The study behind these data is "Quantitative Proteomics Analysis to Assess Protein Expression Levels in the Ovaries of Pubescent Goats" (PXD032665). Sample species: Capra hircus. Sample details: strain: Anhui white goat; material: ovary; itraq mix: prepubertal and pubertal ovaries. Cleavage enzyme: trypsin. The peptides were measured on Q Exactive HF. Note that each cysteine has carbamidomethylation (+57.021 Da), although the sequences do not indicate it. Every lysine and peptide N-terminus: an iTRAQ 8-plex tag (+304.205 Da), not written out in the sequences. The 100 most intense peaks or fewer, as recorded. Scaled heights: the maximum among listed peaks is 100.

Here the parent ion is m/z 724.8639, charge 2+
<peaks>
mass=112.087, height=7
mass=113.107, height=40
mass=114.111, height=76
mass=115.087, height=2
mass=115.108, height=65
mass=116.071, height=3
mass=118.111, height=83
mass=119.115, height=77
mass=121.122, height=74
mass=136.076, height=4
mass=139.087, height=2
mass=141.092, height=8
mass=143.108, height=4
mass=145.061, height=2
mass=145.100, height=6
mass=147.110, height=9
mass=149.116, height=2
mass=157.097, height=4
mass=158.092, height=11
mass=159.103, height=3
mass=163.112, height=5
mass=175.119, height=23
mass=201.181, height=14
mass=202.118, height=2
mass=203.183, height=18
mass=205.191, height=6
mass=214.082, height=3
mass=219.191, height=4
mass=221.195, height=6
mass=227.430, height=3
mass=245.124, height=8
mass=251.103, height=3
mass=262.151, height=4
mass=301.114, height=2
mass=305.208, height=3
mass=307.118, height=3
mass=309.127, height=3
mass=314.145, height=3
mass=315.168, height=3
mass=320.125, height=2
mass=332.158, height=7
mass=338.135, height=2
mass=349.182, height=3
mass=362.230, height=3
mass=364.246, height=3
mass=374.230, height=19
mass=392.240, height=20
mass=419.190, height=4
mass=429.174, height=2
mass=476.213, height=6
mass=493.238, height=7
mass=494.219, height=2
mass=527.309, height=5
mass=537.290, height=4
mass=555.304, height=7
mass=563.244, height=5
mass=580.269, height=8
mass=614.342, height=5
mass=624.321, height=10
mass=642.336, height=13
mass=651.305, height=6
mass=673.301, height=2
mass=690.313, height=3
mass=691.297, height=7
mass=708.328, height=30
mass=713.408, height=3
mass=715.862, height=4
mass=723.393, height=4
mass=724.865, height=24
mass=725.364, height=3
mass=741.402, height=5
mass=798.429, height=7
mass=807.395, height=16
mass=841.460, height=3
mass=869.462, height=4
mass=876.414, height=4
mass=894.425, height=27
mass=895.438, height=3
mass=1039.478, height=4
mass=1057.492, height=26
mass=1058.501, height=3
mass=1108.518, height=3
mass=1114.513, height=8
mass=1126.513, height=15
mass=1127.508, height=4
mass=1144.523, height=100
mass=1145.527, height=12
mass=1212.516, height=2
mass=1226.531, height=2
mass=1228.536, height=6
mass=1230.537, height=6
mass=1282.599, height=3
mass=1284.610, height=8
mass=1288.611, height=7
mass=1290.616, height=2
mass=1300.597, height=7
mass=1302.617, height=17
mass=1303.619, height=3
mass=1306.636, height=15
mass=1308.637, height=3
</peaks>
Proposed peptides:
1. SYSVGASGSSSR: 0.99
Modified residues: only the fixed ones; Calculated mass: 1447.7210 Da; Share of listed intensity explained: 67%; Backbone bonds with an ion: 10 of 11; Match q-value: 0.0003; Neutral mass: 1447.713 Da; Order taken from the database: G8-S9
Fragment assignments:
- R-NH3 immonium, 112.09
- reporter, 113.11
- reporter, 114.11
- reporter, 115.11
- reporter, 118.11
- reporter, 119.12
- reporter, 121.12
- Y immonium, 136.08
- int. SG, 145.06
- int. VG, 157.10
- y1-NH3, 158.09
- y1, 175.12
- y2-NH3, 245.12
- int. YS, 251.10
- y2, 262.15
- int. SVGA, 315.17
- y3-NH3, 332.16
- y3, 349.18
- a1, 364.25
- b1, 392.24
- y4-NH3, 419.19
- y5-NH3, 476.21
- y5, 493.24
- a2, 527.31
- b2-H2O, 537.29
- b2, 555.30
- y6-NH3, 563.24
- y6, 580.27
- a3, 614.34
- b3-H2O, 624.32
- b3, 642.34
- y7, 651.31
- y8-H2O, 690.31
- y8-NH3, 691.30
- y8, 708.33
- a4, 713.41
- prec-H2O(2+), 715.86
- prec(2+), 724.87
- prec(2+) M+1, 725.36
- b4, 741.40
- b5, 798.43
- y9, 807.40
- b6, 869.46
- y10-H2O, 876.41
- y10, 894.43
- y11-H2O, 1039.48
- y11, 1057.49
- y11 M+1, 1058.50